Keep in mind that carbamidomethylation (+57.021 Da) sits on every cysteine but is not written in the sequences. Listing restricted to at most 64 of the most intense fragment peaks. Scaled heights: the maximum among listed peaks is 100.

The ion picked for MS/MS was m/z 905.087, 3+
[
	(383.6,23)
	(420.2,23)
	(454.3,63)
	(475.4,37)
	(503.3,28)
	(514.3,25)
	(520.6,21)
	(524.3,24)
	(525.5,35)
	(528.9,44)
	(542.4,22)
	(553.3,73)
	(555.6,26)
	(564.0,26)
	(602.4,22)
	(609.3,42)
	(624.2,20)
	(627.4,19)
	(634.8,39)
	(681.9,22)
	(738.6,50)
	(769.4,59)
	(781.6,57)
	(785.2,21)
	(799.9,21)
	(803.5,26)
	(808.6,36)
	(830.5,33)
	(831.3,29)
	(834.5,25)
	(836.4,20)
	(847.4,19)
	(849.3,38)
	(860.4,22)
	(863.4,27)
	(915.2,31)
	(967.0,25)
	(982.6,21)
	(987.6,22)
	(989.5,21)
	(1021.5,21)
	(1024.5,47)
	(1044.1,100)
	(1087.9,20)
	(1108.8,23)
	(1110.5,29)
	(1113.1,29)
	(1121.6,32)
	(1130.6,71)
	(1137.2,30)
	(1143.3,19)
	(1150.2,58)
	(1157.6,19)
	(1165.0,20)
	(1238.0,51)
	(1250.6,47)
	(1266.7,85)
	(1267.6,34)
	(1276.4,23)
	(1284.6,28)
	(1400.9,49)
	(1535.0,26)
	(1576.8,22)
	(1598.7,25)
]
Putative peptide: IAGQQEPGTELLYCENEDLVCFK, probability 90%
Modifications: only the fixed ones
Elemental formula: C117H181N29O41S2
Theoretical neutral mass: 2712.2411 Da
Share of listed intensity explained: 28%
Source protein: Adenosine 5'-monophosphoramidase HINT3 (HINT3, A0A8D0JUM2)
Location: 53-75
Organism: Sus scrofa
Neutral mass: 2712.239 Da
Stretches of unproven order: I1-Q5, P7-L12, C14-E15, N16-L19, C21-K23
Fragment ions:
[
	(383.6,23) [none]
	(420.2,23) [none]
	(454.3,63) [y3]
	(475.4,37) [none]
	(503.3,28) [none]
	(514.3,25) [none]
	(520.6,21) [none]
	(524.3,24) [none]
	(525.5,35) [none]
	(528.9,44) [none]
	(542.4,22) [none]
	(553.3,73) [y4]
	(555.6,26) [none]
	(564.0,26) [none]
	(602.4,22) [none]
	(609.3,42) [none]
	(624.2,20) [none]
	(627.4,19) [b6]
	(634.8,39) [none]
	(681.9,22) [none]
	(738.6,50) [none]
	(769.4,59) [none]
	(781.6,57) [y6 or b8]
	(785.2,21) [none]
	(799.9,21) [none]
	(803.5,26) [none]
	(808.6,36) [none]
	(830.5,33) [none]
	(831.3,29) [none]
	(834.5,25) [none]
	(836.4,20) [none]
	(847.4,19) [none]
	(849.3,38) [none]
	(860.4,22) [none]
	(863.4,27) [none]
	(915.2,31) [none]
	(967.0,25) [y15²⁺ or b17²⁺]
	(982.6,21) [none]
	(987.6,22) [none]
	(989.5,21) [none]
	(1021.5,21) [none]
	(1024.5,47) [y8]
	(1044.1,100) [y17²⁺]
	(1087.9,20) [none]
	(1108.8,23) [y18²⁺]
	(1110.5,29) [none]
	(1113.1,29) [none]
	(1121.6,32) [b20-H2O²⁺]
	(1130.6,71) [b20²⁺]
	(1137.2,30) [none]
	(1143.3,19) [none]
	(1150.2,58) [none]
	(1157.6,19) [none]
	(1165.0,20) [none]
	(1238.0,51) [b12]
	(1250.6,47) [none]
	(1266.7,85) [none]
	(1267.6,34) [none]
	(1276.4,23) [none]
	(1284.6,28) [none]
	(1400.9,49) [b13]
	(1535.0,26) [none]
	(1576.8,22) [none]
	(1598.7,25) [none]
]

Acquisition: The biological source of the sample is Sus scrofa domesticus. SDS protein extraction, SDS-PAGE (4-20%) cut into 20 bands, in-gel digestion, C18 zip-tip cleanup; nanoLC (PepMap C18 50 cm, 90 min gradient) on LTQ Orbitrap Velos, positive DDA top-20 CID. Conditions of this sample: strain: Pietrain; material: epididymal spermatozoa; health: mature fertile; fraction: gel band 14; extract: SDS extraction, SDS-PAGE in-gel tryptic digest. Cleavage enzyme: trypsin. How were the spectra acquired? On LTQ Orbitrap Velos, using CID. Expect fragment mass errors of up to 0.5 m/z.